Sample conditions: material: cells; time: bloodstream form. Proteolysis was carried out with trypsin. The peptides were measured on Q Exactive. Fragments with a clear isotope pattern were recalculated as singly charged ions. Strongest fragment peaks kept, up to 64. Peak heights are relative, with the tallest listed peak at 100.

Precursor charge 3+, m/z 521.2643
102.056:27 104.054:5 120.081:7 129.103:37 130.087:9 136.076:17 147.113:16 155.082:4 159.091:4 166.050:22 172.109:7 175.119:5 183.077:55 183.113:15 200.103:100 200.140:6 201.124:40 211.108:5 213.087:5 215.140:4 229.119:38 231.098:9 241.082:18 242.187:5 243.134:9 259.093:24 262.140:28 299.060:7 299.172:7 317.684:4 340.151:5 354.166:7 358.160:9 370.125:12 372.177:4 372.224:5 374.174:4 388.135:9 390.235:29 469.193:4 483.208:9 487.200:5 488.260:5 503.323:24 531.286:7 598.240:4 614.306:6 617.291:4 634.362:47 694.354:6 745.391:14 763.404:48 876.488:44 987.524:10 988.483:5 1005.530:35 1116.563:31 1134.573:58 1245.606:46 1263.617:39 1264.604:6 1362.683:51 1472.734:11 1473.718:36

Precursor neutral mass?
The neutral mass is 1560.771 Da, from (m/z − 1.00728) × 3.

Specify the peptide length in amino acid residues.
Its length is 13 residues.

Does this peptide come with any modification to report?
No, none to report.

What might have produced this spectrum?
AQVEEELEMLKDK
How sure: 99%
Lower-ranked matches: none close

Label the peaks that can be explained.
200.103 b(2), 1134.573 y(9), 183.077 b(2)-NH3, 1362.683 y(11), 763.404 y(6), 634.362 y(5), 1245.606 y(10)-H2O, 876.488 y(7), 201.124 internal VE-CO, 1263.617 y(10), 229.119 internal VE, 129.103 y(1)-H2O, 1473.718 y(12)-NH3, 1005.530 y(8), 1116.563 y(9)-H2O, 390.235 y(3), 262.140 y(2), 102.056 imm. E, 259.093 internal EE, 503.323 y(4), 241.082 internal EE-H2O, 147.113 y(1), 745.391 y(6)-H2O, 370.125 internal EEE-H2O, 1472.734 y(12)-H2O, 987.524 y(8)-H2O, 358.160 internal VEE, 388.135 internal EEE, 130.087 y(1)-NH3, 243.134 internal EL, 231.098 internal EE-CO, 172.109 a(2), 299.172 b(3), 354.166 internal EEL-H2O, 211.108 internal VE-H2O, 372.224 y(3)-H2O, 340.151 internal VEE-H2O, 104.054 imm. M, 242.187 internal LK, 317.684 y(5) 2+, 215.140 internal EL-CO, 374.174 internal LEM, 372.177 internal EEL

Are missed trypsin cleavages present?
1 altogether: after K11.

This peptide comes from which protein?
69 kDa paraflagellar rod protein (PFRA, P22225), residues 505 to 517; it is shared, with other genes numbering 1.

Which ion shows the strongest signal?
For m/z 200.103, the assignment is b(2): the first 2 residues (AQ), charge 1+.